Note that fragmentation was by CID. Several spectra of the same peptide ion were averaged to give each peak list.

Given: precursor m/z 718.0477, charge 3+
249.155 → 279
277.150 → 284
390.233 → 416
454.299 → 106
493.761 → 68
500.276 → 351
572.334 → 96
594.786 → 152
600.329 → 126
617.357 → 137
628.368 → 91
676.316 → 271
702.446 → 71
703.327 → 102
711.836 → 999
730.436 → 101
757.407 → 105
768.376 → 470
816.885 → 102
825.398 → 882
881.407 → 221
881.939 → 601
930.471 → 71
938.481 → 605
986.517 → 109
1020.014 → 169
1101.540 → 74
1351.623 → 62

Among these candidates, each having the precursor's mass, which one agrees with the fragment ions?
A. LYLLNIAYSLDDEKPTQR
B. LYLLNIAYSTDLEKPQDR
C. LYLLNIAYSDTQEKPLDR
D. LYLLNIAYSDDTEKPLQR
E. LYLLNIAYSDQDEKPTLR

C = LYLLNIAYSDTQEKPLDR.

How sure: firm
Explained peaks: a2 (249.155); b2 (277.150); b3 (390.233); int. LLNI (454.299); y8^2+ (493.761); y4 (500.276); y10^2+ (594.786); b5-NH3 (600.329); b5 (617.357); y5 (628.368); y11^2+ (676.316); a6 (702.446); y12-NH3^2+ (703.327); y12^2+ (711.836); b6 (730.436); y6 (757.407); y13^2+ (768.376); y14-NH3^2+ (816.885); y14^2+ (825.398); y15^2+ (881.939); y16^2+ (938.481); y8 (986.517); y17^2+ (1020.014); y9 (1101.540); y11 (1351.623)